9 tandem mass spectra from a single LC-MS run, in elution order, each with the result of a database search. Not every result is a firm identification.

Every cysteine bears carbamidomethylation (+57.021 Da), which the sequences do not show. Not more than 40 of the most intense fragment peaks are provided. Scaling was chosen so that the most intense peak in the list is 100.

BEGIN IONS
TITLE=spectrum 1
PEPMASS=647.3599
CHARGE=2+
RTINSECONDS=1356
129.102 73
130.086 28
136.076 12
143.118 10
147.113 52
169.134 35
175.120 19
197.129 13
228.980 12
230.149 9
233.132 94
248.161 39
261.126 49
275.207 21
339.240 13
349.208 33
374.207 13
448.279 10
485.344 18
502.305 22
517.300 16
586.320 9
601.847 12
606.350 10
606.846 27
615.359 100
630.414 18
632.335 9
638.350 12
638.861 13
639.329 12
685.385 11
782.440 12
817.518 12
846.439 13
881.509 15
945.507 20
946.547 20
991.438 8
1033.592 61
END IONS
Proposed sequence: M[Oxidation]LSENK[Methyl]LVTTK
Reliability: 0.85
Alternatives: none
Matched peaks:
ion	m/z
y_1-18	129.102
y_1-17	130.086
y_1	147.113
b_2-64	197.129
y_2-18	230.149
a_2	233.132
y_2	248.161
b_2	261.126
y_3	349.208
y_4	448.279
y_9^2	517.300
precursor-64^2	615.359
precursor-18^2	638.350
b_7-64	782.440
y_7	817.518
b_7	846.439
b_8-64	881.509
b_8	945.507
y_9	1033.592

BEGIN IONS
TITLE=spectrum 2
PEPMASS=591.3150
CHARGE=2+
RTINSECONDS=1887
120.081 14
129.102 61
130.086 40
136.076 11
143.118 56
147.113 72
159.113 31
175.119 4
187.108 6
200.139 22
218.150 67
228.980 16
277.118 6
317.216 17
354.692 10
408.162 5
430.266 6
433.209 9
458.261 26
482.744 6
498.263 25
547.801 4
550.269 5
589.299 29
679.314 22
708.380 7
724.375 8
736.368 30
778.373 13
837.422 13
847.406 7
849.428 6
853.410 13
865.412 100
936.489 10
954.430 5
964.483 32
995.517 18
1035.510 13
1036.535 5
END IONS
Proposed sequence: SVK[Methyl]EMFEVAK
Reliability: 0.90
Alternatives: none
Matched peaks:
ion	m/z
immonium F	120.081
y_1-18	129.102
y_1-17	130.086
y_1	147.113
a_2	159.113
b_2	187.108
y_2-18	200.139
y_2	218.150
int FE	277.118
y_3	317.216
int EMF	408.162
a_4	430.266
b_7^2	433.209
b_4	458.261
b_8^2	482.744
y_8^2	498.263
y_9^2	547.801
int K[Methyl]EMF	550.269
b_5	589.299
y_6	724.375
b_6	736.368
a_7	837.422
b_7-18	847.406
y_7	853.410
b_7	865.412
a_8	936.489
b_8	964.483
y_8	995.517
b_9	1035.510

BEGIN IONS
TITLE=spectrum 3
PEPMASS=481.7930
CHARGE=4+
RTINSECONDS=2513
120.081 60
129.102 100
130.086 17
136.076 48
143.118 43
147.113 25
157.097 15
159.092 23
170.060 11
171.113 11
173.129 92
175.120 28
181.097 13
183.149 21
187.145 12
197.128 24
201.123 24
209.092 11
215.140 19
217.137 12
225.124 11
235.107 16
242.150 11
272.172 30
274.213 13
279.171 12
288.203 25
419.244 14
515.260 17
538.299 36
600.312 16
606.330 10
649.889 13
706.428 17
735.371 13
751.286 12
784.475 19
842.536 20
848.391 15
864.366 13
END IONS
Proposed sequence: TVGVGVINDVKPSK[Methyl]IE[Methyl]IK
Reliability: 0.25
Alternatives: none
Matched peaks:
ion	m/z
y_1-18	129.102
y_1-17	130.086
y_1	147.113
a_2	173.129
b_2	201.123
y_11^2	649.889
y_12^2	706.428
y_14^2	784.475
y_7	842.536

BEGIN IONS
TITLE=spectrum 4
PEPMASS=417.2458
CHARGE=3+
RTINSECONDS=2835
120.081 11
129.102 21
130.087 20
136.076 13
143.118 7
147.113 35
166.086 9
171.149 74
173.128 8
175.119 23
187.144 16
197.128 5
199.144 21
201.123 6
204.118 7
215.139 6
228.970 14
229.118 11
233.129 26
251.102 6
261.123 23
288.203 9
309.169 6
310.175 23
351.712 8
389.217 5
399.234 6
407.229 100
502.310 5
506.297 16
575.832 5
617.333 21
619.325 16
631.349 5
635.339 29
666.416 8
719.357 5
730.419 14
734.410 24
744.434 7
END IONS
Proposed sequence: VM[Oxidation]IKD[Methyl]LLPYK
Reliability: 0.75
Alternatives: VM[Oxidation]IK[Methyl]DLLPYK [0.15]
Same sequence; the site is what is uncertain.
Matched peaks (top candidate):
ion	m/z
y_1-18	129.102
y_1-17	130.087
immonium Y	136.076
y_1	147.113
y_3^2	204.118
b_5^2	309.169
y_2	310.175
y_3-18	389.217
y_3	407.229
y_8^2	502.310
y_9^2	575.832
b_5	617.333
b_6-64	666.416
b_6	730.419
y_6-18	744.434

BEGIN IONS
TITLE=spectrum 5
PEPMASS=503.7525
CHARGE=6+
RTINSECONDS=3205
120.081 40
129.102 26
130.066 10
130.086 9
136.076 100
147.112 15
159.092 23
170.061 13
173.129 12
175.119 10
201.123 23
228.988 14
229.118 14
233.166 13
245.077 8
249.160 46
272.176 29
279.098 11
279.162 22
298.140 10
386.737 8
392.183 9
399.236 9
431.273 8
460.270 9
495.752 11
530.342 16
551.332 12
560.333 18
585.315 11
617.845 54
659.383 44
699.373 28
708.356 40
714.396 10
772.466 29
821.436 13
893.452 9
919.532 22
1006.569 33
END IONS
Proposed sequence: none found

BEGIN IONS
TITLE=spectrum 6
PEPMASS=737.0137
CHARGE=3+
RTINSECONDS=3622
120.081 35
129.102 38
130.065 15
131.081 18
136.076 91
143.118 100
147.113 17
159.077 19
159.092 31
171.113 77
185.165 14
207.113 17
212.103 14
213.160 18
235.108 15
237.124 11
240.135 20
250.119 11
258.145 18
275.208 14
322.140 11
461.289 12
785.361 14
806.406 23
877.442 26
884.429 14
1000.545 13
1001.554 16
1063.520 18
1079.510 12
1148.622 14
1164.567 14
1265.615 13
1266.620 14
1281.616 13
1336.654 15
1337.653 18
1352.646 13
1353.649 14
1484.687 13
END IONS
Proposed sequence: unknown

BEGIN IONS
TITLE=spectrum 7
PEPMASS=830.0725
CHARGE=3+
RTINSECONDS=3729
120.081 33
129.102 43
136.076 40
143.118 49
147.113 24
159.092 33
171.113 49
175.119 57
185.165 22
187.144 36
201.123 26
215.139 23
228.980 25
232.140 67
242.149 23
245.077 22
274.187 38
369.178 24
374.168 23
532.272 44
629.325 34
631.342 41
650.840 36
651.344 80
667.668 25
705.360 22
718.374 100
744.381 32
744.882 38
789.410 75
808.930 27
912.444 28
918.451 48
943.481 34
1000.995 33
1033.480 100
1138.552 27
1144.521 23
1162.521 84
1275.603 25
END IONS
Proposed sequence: unknown

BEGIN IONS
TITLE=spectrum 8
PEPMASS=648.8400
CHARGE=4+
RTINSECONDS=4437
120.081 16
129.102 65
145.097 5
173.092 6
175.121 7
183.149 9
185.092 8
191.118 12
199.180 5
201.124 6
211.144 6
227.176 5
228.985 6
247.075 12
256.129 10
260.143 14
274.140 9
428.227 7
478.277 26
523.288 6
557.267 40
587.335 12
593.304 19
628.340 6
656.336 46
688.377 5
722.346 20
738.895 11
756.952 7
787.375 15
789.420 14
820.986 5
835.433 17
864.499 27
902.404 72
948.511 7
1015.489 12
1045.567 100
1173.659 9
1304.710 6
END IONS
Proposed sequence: unidentified

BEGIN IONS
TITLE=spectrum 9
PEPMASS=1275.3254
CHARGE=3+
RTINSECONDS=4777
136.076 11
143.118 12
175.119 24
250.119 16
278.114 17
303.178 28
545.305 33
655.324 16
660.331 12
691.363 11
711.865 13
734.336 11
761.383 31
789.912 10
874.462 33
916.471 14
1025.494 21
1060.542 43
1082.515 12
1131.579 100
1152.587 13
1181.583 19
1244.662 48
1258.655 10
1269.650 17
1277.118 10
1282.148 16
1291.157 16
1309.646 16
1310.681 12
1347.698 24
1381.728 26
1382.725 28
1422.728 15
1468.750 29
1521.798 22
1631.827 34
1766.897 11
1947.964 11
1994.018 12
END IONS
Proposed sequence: NYSEFEK[Methyl]LGVQLVGLSVDSIYSHIAWLTDIEQR
Reliability: 0.50
Alternatives: NYSEFE[Methyl]KLGVQLVGLSVDSIYSHIAWLTDIEQR [0.15]; NYSE[Methyl]FEKLGVQLVGLSVDSIYSHIAWLTDIEQR [0.15]
Same sequence; the site is what is uncertain.
Matched peaks (top candidate):
ion	m/z
immonium Y	136.076
y_1	175.119
a_2	250.119
b_2	278.114
y_2	303.178
y_4	545.305
b_11^2	655.324
y_5	660.331
y_11^2	691.363
b_12^2	711.865
y_6	761.383
b_14^2	789.912
y_7	874.462
y_15^2	916.471
b_8	1025.494
y_8	1060.542
b_9	1082.515
y_9	1131.579
b_10	1181.583
y_10	1244.662
precursor-17^3	1269.650
b_23-17^2	1282.148
b_11	1309.646
y_11	1381.728
b_25^2	1382.725
b_12	1422.728
y_12	1468.750
b_13	1521.798
y_13	1631.827

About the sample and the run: Sample conditions: organism: Metallosphaera javensis; material: whole cells; treatment: none (host monoculture). Proteins were proteolysed with trypsin. The measurements used Orbitrap Exploris 480 as the mass spectrometer and HCD for fragmentation.